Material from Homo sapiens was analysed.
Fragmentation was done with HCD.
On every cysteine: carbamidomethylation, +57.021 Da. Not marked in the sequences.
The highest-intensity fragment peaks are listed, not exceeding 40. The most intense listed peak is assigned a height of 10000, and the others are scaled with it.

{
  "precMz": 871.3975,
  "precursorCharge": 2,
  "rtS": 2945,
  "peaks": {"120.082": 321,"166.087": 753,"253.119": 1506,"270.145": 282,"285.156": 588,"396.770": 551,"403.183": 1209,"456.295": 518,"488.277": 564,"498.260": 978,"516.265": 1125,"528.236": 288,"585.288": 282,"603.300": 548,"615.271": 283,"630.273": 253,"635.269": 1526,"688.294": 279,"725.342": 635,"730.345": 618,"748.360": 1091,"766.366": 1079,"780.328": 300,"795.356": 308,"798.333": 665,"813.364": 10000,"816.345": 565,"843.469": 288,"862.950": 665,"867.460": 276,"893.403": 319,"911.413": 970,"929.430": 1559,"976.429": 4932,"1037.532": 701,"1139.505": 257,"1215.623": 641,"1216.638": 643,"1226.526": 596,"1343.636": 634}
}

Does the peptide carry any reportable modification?
No reportable modification.

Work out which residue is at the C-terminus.
It is phenylalanine (F).

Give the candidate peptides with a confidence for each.
SSLDLSYYPTSSSTSF (confidence 99%)

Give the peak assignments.
166.087: y1 +F, 253.119: y2 +S, 528.236: y5 +SST, 615.271: y6 +S, 813.364: y8 +PT, 976.429: y9 +Y, 1139.505: y10 +Y, 1226.526: y11 +S, 403.183: b4, 516.265: b5 +L, 603.300: b6 +S, 766.366: b7 +Y, 929.430: b8 +Y, 795.356: y8-H2O, 270.145: b3-H2O, 498.260: b5-H2O, 585.288: b6-H2O, 748.360: b7-H2O, 911.413: b8-H2O, 120.082: imm F

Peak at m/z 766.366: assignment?
The peak at m/z 766.366 is assigned to b7, which represents the first 7 residues (SSLDLSY), charge 1+.

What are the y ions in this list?
y1, y2, y5, y6, y8, y9, y10 and y11.